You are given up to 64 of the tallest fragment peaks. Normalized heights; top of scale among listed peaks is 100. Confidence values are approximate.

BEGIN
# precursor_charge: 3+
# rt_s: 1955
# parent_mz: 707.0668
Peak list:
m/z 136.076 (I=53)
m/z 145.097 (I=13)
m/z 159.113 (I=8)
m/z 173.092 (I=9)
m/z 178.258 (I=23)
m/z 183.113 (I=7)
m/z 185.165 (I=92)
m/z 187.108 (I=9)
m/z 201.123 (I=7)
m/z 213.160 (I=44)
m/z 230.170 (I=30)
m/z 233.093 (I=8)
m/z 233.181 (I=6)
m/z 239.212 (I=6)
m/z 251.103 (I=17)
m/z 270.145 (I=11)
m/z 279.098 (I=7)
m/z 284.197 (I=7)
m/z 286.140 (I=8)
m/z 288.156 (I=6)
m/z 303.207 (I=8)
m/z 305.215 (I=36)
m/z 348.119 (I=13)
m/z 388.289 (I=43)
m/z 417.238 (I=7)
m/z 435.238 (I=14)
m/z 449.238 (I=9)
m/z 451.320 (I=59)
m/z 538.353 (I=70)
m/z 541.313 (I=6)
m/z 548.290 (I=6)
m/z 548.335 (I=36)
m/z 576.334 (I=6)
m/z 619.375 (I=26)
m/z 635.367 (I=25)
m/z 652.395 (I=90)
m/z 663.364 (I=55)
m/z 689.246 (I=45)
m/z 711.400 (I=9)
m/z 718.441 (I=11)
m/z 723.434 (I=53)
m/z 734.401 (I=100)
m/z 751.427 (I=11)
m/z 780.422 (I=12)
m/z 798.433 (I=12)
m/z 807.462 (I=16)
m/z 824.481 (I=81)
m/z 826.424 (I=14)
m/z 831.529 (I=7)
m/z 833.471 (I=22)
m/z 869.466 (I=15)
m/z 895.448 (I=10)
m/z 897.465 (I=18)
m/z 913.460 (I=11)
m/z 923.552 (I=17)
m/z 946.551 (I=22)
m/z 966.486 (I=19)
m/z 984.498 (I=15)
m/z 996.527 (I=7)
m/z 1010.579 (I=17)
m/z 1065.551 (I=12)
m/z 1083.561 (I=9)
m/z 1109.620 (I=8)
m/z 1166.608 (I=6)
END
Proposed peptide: IVADK(+304.21)DYSVTANSK(+304.21)
Reliability: 0.99
Other possibilities: none
Elemental formula: C81[13C]14H157N19[15N]4O30
Theoretical neutral mass: 2118.1818 Da
Explained intensity: 73%
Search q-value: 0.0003
Source protein: L-lactate dehydrogenase B chain (Ldhb, P16125)
Taxon: Mus musculus
Peak identities: 136.076 [Imm-Y] | 145.097 [int. TA-CO] | 159.113 [int. SV-CO] | 173.092 [int. TA] | 183.113 [int. VT-H2O] | 185.165 [a2] | 187.108 [int. SV] | 201.123 [int. VT] | 213.160 [b2] | 233.093 [int. YS-H2O] | 251.103 [int. YS] | 270.145 [int. SVT-H2O] | 279.098 [int. DY] | 284.197 [b3] | 286.140 [int. VAD] | 288.156 [int. SVT] | 305.215 [tag ion] | 451.320 [y1] | 538.353 [y2] | 548.335 [int. DK(+304.21)] | 619.375 [int. ADK(+304.21)] | 635.367 [y3-NH3] | 652.395 [y3] | 663.364 [int. DK(+304.21)D] | 711.400 [int. K(+304.21)DY] | 718.441 [int. VADK(+304.21)] | 723.434 [y4] | 734.401 [b11++] | 798.433 [int. K(+304.21)DYS] | 807.462 [y5-NH3] | 824.481 [y5] | 826.424 [b13-NH3++] | 831.529 [b5] | 923.552 [y6] | 946.551 [b6] | 1010.579 [y7] | 1109.620 [b7]

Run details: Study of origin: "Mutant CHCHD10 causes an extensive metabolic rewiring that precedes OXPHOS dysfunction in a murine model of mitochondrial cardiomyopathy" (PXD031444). The biological material was derived from Mus musculus. Conditions of this sample: material: heart. Proteolysis was carried out with trypsin. Precursors were fragmented using HCD; instrument: Orbitrap Fusion Lumos.